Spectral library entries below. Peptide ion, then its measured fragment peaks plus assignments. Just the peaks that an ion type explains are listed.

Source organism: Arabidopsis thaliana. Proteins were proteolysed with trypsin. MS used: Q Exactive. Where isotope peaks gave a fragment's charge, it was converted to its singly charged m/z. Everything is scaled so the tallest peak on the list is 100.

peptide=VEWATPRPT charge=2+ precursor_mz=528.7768
-----
159.091|31 "W immonium",
201.123|31 "a2",
217.117|2 "y2",
229.117|20 "b2",
230.128|3 "internal WA-CO",
235.639|2 "y4 2+",
258.123|9 "internal WA",
277.157|2 "y5-H2O 2+",
359.172|2 "internal WAT",
405.716|3 "y7-H2O 2+",
406.206|16 "y7-NH3 2+",
414.720|3 "y7 2+",
453.244|2 "y4-NH3",
470.271|39 "y4",
571.318|55 "y5",
624.345|5 "y6-H2O",
642.354|62 "y6",
810.424|2 "y7-H2O",
828.434|100 "y7",
957.473|2 "y8"
-----
How sure: 99%

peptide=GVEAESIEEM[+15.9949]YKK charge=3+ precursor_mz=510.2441
-----
129.102|100 "a2",
130.086|4 "y1-NH3",
136.075|5 "Y immonium",
147.112|5 "y1",
157.097|18 "b2",
173.091|11 "internal EA-CO",
173.128|14 "internal SI-CO",
183.076|5 "internal EA-H2O",
201.086|13 "internal EA",
201.122|4 "internal SI",
554.778|4 "y9-CH4SO 2+",
577.770|5 "y9-H2O 2+",
586.776|13 "y9 2+",
686.818|5 "y11 2+",
714.346|5 "y5",
779.390|13 "y6-CH4SO",
843.388|31 "y6",
939.446|36 "y7-NH3",
979.504|8 "y8-CH4SO",
1043.504|47 "y8",
1172.542|5 "y9",
1243.578|13 "y10",
1354.612|23 "y11-H2O"
-----
How sure: 99%